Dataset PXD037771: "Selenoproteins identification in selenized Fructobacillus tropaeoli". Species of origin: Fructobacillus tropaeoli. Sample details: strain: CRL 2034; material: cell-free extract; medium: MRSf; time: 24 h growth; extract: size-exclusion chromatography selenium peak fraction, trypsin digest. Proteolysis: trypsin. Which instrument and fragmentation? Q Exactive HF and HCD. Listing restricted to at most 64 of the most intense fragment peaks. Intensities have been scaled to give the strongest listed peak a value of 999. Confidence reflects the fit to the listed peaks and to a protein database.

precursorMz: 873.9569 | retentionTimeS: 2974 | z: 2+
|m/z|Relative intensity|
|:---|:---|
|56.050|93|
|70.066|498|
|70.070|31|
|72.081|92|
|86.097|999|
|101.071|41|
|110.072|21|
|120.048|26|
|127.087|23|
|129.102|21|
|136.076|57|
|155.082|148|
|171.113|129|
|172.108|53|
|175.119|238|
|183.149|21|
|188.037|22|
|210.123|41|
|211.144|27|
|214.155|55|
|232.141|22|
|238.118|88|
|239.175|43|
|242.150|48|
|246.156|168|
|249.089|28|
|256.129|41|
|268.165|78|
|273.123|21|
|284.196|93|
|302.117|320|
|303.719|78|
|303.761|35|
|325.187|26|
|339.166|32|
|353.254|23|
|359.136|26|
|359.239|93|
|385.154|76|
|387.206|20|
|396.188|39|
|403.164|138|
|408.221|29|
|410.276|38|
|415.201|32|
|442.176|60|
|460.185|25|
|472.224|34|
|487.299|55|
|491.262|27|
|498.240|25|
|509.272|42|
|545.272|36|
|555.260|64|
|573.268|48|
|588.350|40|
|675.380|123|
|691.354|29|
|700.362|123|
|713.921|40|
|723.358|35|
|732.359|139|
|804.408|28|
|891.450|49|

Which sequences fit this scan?
LGLPGM(ox)TGLSESTQLAR (99%)

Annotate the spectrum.
70.066 = P immonium, 86.097 = L/I immonium, 101.071 = Q immonium, 127.087 = internal PG-CO, 155.082 = internal PG, 171.113 = b2, 175.119 = y1, 183.149 = internal LP-CO, 211.144 = internal LP, 214.155 = internal QL-CO, 242.150 = internal QL, 246.156 = y2, 249.089 = internal M(ox)T, 268.165 = internal GLP, 284.196 = b3, 302.117 = internal PGM(ox), 325.187 = internal GLPG, 359.239 = y3, 403.164 = internal PGM(ox)T, 415.201 = internal LPGM(ox), 460.185 = internal PGM(ox)TG, 487.299 = y4, 573.268 = internal PGM(ox)TGL, 588.350 = y5, 675.380 = y6, 700.362 = y14-CH4SO^2+, 723.358 = y14-H2O^2+, 732.359 = y14^2+, 891.450 = y8

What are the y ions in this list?
y1, y2, y3, y4, y5, y6, y8 and y14.